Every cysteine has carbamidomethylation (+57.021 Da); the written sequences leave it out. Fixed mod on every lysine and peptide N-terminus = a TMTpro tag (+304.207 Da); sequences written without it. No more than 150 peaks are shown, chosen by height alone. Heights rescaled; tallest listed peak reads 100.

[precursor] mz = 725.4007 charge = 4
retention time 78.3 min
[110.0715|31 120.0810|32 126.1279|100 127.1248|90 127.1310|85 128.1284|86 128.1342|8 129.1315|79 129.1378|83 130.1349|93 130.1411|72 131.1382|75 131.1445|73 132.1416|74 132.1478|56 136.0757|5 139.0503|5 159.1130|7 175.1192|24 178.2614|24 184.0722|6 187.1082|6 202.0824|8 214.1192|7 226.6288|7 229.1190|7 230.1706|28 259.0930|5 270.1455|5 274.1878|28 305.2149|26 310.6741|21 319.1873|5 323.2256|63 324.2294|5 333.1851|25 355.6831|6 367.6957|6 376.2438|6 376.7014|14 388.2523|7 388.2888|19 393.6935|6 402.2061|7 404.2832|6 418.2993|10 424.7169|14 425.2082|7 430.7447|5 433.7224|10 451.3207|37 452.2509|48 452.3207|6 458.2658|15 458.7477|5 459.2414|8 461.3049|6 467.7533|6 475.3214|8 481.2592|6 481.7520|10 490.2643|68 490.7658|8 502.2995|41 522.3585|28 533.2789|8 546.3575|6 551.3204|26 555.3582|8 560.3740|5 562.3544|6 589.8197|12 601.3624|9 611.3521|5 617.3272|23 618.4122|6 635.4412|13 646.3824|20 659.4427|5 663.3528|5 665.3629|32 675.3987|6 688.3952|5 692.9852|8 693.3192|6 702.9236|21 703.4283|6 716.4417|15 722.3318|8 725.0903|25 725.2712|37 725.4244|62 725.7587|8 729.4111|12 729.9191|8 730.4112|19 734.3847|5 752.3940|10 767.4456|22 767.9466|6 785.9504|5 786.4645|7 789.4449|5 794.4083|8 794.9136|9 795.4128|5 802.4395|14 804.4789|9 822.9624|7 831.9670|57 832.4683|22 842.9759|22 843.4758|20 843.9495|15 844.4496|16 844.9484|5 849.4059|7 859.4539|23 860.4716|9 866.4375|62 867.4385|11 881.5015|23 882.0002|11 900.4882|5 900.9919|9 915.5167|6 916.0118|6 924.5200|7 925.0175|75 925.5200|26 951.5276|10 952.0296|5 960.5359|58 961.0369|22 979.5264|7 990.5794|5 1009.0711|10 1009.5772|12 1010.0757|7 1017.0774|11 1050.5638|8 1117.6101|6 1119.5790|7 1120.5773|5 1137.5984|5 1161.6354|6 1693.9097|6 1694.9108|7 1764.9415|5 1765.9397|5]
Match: M[+15.9949]VNSNLASVEELKEIDVEVR
Confidence in the match: 0.99
Mods: oxidation on M1 | Molecular formula: C112[13C]14H214N28[15N]4O42S | Calculated monoisotopic mass: 2897.5665 Da | Error: +2.5 ppm | Share of listed intensity explained: 64% | Bonds covered: 18 of 19 | From protein: Pyruvate dehydrogenase E1 component subunit alpha, somatic form, mitochondrial (Pdha1, P35486) | Position in protein: 324-343 | Measured neutral mass: 2897.574 Da
Explained peaks: 126.1279 -> reporter ion; 127.1248 -> reporter ion; 127.1310 -> reporter ion; 128.1284 -> reporter ion; 128.1342 -> reporter ion; 129.1315 -> reporter ion; 129.1378 -> reporter ion; 130.1349 -> reporter ion; 130.1411 -> reporter ion; 131.1382 -> reporter ion; 131.1445 -> reporter ion; 132.1416 -> reporter ion; 132.1478 -> reporter ion; 159.1130 -> internal SV-CO; 175.1192 -> y1+; 184.0722 -> internal NS-H2O; 187.1082 -> internal SV; 202.0824 -> internal NS; 214.1192 -> internal VN; 229.1190 -> internal VE; 259.0930 -> internal EE; 274.1878 -> y2+; 305.2149 -> whole tag; 452.2509 -> b1+; 502.2995 -> y4+; 551.3204 -> b2+; 562.3544 -> internal KE; 601.3624 -> b3-CH4SO+; 617.3272 -> y5+; 646.3824 -> y8++; 665.3629 -> b3+; 688.3952 -> b4-CH4SO+; 702.9236 -> y9++; 703.4283 -> y9++ isotope; 730.4112 -> y6+; 734.3847 -> b4-H2O+; 752.3940 -> b4+; 767.4456 -> y10++; 767.9466 -> y10++ isotope; 802.4395 -> b5-CH4SO+; 804.4789 -> internal EELK; 822.9624 -> y11-H2O++; 831.9670 -> y11++; 832.4683 -> y11++ isotope; 849.4059 -> b5-NH3+; 859.4539 -> y7+; 866.4375 -> b5+; 867.4385 -> b5+ isotope; 881.5015 -> y12++; 882.0002 -> y12++ isotope; 925.0175 -> y13++; 925.5200 -> y13++ isotope; 951.5276 -> y14-H2O++; 952.0296 -> y14-H2O++ isotope; 960.5359 -> y14++; 961.0369 -> y14++ isotope; 979.5264 -> b6+; 1017.0774 -> y15++; 1050.5638 -> b7+; 1117.6101 -> y17++; 1119.5790 -> b8-H2O+; 1120.5773 -> b8-H2O+ isotope; 1137.5984 -> b8+

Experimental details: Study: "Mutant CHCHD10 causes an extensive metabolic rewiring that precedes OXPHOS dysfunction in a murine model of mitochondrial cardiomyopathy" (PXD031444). Taxon: Mus musculus. Cleaved with trypsin. The mass spectrometer used was Orbitrap Fusion Lumos, with HCD as the fragmentation method.